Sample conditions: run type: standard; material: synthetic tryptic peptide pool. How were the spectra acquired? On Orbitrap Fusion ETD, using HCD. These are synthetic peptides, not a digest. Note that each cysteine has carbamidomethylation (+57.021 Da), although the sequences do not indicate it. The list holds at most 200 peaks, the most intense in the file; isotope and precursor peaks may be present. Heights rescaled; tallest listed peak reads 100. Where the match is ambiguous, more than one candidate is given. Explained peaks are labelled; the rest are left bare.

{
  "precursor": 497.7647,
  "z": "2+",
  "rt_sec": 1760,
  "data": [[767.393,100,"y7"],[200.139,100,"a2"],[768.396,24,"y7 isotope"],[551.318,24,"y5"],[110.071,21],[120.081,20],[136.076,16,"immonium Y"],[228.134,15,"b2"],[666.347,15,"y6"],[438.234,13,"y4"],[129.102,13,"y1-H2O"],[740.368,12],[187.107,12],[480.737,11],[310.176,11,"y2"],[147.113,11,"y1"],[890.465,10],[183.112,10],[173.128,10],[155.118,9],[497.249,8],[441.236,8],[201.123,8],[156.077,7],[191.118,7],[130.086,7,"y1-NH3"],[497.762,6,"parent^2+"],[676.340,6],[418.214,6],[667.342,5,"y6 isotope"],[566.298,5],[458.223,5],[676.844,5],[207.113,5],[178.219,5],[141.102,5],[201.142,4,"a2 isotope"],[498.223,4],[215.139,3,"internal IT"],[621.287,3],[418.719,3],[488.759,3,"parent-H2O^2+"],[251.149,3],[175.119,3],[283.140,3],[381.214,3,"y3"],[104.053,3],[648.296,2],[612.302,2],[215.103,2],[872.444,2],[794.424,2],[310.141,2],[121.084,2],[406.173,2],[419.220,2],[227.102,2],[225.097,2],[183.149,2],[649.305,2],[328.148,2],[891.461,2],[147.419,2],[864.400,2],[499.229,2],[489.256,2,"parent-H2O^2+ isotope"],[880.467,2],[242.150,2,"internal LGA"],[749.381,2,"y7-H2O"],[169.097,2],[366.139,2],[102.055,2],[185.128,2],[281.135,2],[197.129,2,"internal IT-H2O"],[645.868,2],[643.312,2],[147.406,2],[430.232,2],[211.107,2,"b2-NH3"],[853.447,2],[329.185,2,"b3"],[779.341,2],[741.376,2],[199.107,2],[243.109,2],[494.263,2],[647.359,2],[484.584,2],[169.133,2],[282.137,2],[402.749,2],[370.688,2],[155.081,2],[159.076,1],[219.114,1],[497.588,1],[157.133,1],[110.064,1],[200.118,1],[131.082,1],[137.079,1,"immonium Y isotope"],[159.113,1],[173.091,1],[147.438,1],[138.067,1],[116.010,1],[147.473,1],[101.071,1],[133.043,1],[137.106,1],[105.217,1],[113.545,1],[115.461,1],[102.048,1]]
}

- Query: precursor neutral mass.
  993.515 Da, the result of (m/z minus 1.00728) times 2.

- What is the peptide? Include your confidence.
  NITDLGAYK
Probability correct: 99%

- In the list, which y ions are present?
  y1, y2, y3, y4, y5, y6 and y7.

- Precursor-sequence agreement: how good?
  Theoretical m/z = 497.7638, thus error = +1.7 ppm.

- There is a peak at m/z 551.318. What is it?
  The peak at m/z 551.318 is assigned to y5, which represents the last 5 residues (LGAYK), charge 1+.